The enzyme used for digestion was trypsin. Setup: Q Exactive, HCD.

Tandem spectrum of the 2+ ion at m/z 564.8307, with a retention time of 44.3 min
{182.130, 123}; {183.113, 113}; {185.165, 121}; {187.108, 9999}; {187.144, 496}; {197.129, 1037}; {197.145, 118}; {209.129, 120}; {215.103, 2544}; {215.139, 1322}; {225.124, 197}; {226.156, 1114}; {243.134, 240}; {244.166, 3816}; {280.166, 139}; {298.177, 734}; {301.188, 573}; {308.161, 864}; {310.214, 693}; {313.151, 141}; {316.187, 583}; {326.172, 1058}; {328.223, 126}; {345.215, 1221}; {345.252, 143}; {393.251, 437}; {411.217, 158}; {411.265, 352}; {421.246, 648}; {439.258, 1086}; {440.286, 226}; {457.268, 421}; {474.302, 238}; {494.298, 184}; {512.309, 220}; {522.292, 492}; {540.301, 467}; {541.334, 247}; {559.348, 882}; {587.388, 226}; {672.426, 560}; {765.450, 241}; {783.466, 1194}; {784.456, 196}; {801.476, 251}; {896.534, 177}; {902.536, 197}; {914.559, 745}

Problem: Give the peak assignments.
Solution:
- 244.166: y(2)
- 345.215: y(3)
- 559.348: y(5)
- 672.426: y(6)
- 801.476: y(7)
- 914.559: y(8)
- 215.103: b(2)
- 784.456: b(7)
- 226.156: y(2)-18
- 440.286: y(4)-18
- 541.334: y(5)-18
- 783.466: y(7)-18
- 187.108: a(2)
- 187.144: int(IT-28)
- 197.129: int(IT-18)
- 215.139: int(IT)
- 225.124: int(LT(+27.99)-18)
- 243.134: int(LT(+27.99))
- 298.177: int(TLT-18)
- 310.214: int(ITL-18)
- 316.187: int(TLT)
- 328.223: int(ITL)
- 457.268: int(LT(+27.99)IT)

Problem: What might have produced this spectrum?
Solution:
  DVLT(+27.99)ITLTPK (confidence 0.90)

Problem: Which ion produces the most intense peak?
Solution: The annotation at m/z 187.108 is a(2), which stands for the first 2 residues (DV), charge 1+, minus CO.

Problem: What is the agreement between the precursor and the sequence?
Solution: The error is +2.7 ppm relative to the theoretical m/z of 564.8292.